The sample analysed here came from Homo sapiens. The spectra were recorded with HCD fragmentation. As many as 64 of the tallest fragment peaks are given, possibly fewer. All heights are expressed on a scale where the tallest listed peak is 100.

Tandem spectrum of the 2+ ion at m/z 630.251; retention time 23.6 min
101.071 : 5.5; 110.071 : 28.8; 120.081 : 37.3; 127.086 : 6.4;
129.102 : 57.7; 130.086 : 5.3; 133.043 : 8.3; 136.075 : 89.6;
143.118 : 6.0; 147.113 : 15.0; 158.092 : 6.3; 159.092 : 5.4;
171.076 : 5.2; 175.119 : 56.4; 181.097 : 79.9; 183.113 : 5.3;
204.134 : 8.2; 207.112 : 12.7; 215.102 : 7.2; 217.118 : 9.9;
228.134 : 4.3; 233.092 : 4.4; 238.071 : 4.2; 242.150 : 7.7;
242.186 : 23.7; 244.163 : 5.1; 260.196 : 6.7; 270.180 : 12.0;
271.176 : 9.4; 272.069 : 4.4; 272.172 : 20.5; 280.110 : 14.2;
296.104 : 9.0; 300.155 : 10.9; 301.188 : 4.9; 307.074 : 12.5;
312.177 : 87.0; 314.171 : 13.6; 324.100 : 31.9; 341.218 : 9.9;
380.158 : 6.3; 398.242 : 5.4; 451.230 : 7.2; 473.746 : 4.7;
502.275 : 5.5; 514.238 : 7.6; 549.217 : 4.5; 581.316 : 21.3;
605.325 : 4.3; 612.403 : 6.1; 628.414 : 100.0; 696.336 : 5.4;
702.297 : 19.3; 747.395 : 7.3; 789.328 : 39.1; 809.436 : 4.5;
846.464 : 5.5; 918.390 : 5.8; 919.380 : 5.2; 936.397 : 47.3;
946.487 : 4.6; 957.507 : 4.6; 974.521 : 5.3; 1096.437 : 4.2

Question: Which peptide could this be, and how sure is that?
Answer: YC(cam)FSGMSDHR - very strong, 99%

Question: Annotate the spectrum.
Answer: imm(H) = 110.071; imm(F) = 120.081; imm(C(cam)) = 133.043; imm(Y) = 136.075; y1-17 = 158.092; y1 = 175.119; a2 = 296.104; y2 = 312.177; b2 = 324.100; y4 = 514.238; y6 = 702.297; y7 = 789.328; y8-18 = 918.390; y8 = 936.397; y9 = 1096.437

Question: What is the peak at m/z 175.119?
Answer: m/z 175.119 is identified as y1, representing the last residue (R), charge 1+.

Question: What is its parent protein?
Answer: Heterogeneous nuclear ribonucleoprotein H (HNRNPH1, P31943), residues 266 to 275 (other genes whose proteins hold it: 1).

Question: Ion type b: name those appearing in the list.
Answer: b2.